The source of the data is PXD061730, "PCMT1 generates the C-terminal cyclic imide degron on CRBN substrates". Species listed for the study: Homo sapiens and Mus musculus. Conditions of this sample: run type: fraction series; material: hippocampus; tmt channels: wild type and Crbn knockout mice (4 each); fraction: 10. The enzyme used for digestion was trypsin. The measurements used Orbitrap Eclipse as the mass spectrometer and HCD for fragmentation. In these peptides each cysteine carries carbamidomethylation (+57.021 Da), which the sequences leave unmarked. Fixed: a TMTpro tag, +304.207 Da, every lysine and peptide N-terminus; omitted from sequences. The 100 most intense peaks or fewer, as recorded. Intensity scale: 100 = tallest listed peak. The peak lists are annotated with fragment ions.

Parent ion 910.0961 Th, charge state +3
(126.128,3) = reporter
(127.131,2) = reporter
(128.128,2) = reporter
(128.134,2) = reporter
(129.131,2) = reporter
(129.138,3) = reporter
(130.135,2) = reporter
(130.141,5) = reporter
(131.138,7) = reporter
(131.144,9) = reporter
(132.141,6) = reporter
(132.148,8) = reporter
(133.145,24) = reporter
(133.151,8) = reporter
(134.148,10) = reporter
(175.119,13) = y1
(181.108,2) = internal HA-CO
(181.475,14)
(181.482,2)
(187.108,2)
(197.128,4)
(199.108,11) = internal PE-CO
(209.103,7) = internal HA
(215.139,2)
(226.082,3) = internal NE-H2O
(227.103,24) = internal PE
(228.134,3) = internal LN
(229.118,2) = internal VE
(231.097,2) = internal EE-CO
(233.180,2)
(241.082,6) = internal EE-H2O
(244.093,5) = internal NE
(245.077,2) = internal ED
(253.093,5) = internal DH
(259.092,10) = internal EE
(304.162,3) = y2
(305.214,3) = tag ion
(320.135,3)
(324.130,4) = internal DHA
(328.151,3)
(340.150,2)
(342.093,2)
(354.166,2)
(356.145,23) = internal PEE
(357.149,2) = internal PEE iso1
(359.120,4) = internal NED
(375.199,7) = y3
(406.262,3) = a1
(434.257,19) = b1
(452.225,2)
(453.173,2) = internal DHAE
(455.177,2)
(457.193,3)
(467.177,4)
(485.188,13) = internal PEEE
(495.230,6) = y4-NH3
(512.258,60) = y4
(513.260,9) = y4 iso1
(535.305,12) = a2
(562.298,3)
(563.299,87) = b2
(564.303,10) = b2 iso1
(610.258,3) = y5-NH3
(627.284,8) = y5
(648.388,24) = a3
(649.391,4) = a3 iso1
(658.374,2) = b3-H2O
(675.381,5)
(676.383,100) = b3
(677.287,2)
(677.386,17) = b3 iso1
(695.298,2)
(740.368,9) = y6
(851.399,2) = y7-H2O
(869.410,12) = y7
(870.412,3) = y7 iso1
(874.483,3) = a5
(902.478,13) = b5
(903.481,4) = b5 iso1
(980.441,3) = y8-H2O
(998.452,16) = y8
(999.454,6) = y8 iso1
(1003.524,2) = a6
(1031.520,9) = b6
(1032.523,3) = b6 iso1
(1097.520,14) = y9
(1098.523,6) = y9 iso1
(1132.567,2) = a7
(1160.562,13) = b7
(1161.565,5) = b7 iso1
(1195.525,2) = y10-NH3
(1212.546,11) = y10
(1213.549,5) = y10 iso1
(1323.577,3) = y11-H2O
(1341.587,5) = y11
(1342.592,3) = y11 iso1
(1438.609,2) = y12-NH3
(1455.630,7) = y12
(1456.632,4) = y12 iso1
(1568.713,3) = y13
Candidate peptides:
- EEIPEEELNEDVEEIDHAER (confidence 0.99)
Calculated monoisotopic mass: 2727.2684 Da; Precursor error: -0.7 ppm; Explained intensity: 93%; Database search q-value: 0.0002; Observed mass: 2727.266 Da